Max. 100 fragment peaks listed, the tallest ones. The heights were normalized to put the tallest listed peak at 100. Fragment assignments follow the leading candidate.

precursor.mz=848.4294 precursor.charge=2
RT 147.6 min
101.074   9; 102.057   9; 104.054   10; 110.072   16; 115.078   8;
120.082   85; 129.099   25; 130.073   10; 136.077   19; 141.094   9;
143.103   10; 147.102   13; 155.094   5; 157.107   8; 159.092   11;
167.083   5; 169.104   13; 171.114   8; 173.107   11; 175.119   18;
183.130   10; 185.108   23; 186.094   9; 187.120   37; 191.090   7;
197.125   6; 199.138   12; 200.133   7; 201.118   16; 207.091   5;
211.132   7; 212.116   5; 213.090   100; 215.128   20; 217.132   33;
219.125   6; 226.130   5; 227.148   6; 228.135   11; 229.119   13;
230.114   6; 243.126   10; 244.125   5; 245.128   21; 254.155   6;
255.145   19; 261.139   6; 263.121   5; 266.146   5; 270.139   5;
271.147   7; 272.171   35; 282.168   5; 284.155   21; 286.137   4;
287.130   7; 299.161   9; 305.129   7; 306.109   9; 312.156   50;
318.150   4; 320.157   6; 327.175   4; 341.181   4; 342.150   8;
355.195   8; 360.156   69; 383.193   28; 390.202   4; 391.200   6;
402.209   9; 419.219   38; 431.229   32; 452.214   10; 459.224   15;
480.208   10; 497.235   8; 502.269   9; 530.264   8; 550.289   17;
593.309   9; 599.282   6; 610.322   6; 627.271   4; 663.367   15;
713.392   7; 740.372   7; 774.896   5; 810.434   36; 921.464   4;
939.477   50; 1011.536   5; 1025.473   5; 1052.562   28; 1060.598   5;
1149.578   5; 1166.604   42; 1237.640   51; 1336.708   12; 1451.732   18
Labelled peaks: {"120.082": "imm(F)", "360.156": "b3", "1237.640": "y10", "939.477": "y7", "312.156": "internal PDV", "1166.604": "y9", "810.434": "y6", "272.171": "y2", "217.132": "a2", "431.229": "a4", "1052.562": "y8", "383.193": "internal PDVA", "245.128": "b2", "255.145": "y2-17", "1451.732": "y12", "175.119": "y1", "459.224": "b4", "663.367": "y5", "1336.708": "y11", "228.135": "internal NL", "104.054": "imm(M)", "502.269": "a5", "102.057": "imm(E)", "402.209": "y3-17", "497.235": "internal PDVAN", "171.114": "internal VA", "157.107": "y1-18", "342.150": "b3-18", "530.264": "b5", "610.322": "y10-18^2", "1149.578": "y9-17", "774.896": "y13^2", "390.202": "internal LEF", "627.271": "b6-17", "921.464": "y7-18"}
Leading candidate: FPDVANLEFLMFPR
Confidence: very high
Mods: none; Elemental formula: C81H118N18O20S; Calculated mass: 1694.8490 Da; Matched intensity: 52%; Backbone bonds with an ion: 11 of 13; Species: Solanum tuberosum; Neutral mass: 1694.844 Da; Stretches of unproven order: L10-F12

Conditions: The sample was obtained from Solanum tuberosum. Experimental condition: material: tuber tissue. Enzyme used for proteolysis: trypsin. Analysis was carried out on Q Exactive.